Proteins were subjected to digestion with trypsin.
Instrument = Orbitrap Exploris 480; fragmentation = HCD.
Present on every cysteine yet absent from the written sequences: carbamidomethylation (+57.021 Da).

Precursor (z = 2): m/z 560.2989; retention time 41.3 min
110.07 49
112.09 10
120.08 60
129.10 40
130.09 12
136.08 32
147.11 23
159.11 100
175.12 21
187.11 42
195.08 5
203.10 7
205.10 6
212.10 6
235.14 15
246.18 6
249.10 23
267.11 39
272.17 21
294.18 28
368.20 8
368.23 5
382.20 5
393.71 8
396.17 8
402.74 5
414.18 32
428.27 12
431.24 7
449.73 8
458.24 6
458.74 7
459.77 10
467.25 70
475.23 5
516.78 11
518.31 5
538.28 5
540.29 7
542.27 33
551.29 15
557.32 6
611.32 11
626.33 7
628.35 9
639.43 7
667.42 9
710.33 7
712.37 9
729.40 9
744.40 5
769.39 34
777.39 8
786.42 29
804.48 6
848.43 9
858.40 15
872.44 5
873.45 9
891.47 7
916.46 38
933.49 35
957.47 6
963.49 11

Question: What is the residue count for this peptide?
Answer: Length: 10 residues.

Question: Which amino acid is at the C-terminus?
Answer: Arginine, written R.

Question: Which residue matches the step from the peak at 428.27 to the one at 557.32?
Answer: The gap equals 129.05 and corresponds to glutamate (E), which has a residue mass of 129.04.

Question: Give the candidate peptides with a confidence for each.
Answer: SVFGTAERPR (99%)

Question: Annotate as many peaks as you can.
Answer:
- 175.12: y1+
- 272.17: y2+
- 428.27: y3+
- 557.32: y4+
- 628.35: y5+
- 729.40: y6+
- 786.42: y7+
- 393.71: y7++
- 933.49: y8+
- 467.25: y8++
- 516.78: y9++
- 187.11: b2+
- 848.43: b8+
- 540.29: y4-NH3+
- 611.32: y5-NH3+
- 712.37: y6-NH3+
- 769.39: y7-NH3+
- 916.46: y8-NH3+
- 458.24: y8-H2O++
- 458.74: y8-NH3++
- 159.11: a2+
- 551.29: precursor-H2O++
- 205.10: int(FG)
- 112.09: Imm-R-NH3
- 120.08: Imm-F